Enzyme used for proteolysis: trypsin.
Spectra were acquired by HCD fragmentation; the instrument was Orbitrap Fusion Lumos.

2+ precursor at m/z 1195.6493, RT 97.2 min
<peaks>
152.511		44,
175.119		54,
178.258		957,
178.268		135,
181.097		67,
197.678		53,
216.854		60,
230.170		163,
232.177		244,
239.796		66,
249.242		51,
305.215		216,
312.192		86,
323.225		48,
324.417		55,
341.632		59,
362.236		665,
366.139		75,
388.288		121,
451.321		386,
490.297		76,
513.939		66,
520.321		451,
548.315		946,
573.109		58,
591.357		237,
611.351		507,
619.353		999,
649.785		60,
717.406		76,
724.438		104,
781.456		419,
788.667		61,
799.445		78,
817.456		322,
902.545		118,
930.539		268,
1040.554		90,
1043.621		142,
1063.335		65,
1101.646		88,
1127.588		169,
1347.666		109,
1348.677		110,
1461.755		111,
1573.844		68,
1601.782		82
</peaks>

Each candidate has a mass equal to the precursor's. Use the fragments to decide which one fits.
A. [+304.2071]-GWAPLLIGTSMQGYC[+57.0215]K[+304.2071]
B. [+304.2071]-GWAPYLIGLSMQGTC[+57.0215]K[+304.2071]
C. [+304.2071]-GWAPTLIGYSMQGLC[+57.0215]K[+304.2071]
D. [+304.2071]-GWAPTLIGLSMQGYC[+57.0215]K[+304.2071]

C, namely [+304.2071]-GWAPTLIGYSMQGLC[+57.0215]K[+304.2071]. The b and y ions that match come to 5 for A, 5 for B, 14 for C and 10 for D.

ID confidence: 99%
Peak identities: tag ion = 305.215 | int PTL = 312.192 | b1 = 362.236 | y1 = 451.321 | a2 = 520.321 | b2 = 548.315 | a3 = 591.357 | y2 = 611.351 | b3 = 619.353 | y3 = 724.438 | y4 = 781.456 | b5-18 = 799.445 | b5 = 817.456 | a6 = 902.545 | b6 = 930.539 | y6 = 1040.554 | b7 = 1043.621 | y7 = 1127.588 | y9 = 1347.666 | y9 M+1 = 1348.677 | y11 = 1573.844